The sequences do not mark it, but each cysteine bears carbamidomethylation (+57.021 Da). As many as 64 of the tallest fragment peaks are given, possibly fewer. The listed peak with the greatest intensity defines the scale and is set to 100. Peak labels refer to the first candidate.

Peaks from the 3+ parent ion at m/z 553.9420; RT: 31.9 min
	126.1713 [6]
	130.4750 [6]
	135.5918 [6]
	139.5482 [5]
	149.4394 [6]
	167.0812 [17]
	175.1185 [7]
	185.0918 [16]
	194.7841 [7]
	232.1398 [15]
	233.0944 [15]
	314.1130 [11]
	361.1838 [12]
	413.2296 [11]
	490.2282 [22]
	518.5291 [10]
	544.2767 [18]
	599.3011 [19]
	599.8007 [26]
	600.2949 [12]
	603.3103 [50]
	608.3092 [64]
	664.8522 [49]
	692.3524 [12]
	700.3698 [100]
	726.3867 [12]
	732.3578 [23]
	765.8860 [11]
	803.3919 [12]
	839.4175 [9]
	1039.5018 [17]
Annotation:
175.1185	y1+ +R
232.1398	y2+ +G
361.1838	y3+ +E
490.2282	y4+ +E
603.3103	y5+ +L
732.3578	y6+ +E
803.3919	y7+ +A
544.2767	y9++ +RQ
608.3092	y10++ +Q
664.8522	y11++ +L
700.3698	y12++ +A
765.8860	y13++ +M
599.3011	y10-H2O++
599.8007	y10-NH3++
314.1130	b3-H2O+
839.4175	b7-H2O+
1039.5018	b9-H2O+
233.0944	a2+
413.2296	int(QRQ)
First choice: EMALQRQAELEEGR (0.99)
PTMs: none; Formula: C67H114N22O25S; Precursor error: -0.3 ppm; Intensity explained: 81%; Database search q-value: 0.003; Measured neutral mass: 1658.804 Da

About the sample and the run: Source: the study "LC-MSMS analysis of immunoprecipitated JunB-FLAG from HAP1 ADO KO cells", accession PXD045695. The sample derives from Homo sapiens. Conditions of this sample: strain: HAP1; material: cells; genotype: ADO knockout, transfected with JUNB-FLAG plasmid; health: chronic myelogenous leukemia derived cell line; treatment: non-targeting control siRNA; dose: 25 nM siRNA; medium: IMDM; extract: JUNB-FLAG immunoprecipitation (Flag-Trap), Arg-C digest. Fragmentation by HCD; spectra measured on Orbitrap Eclipse.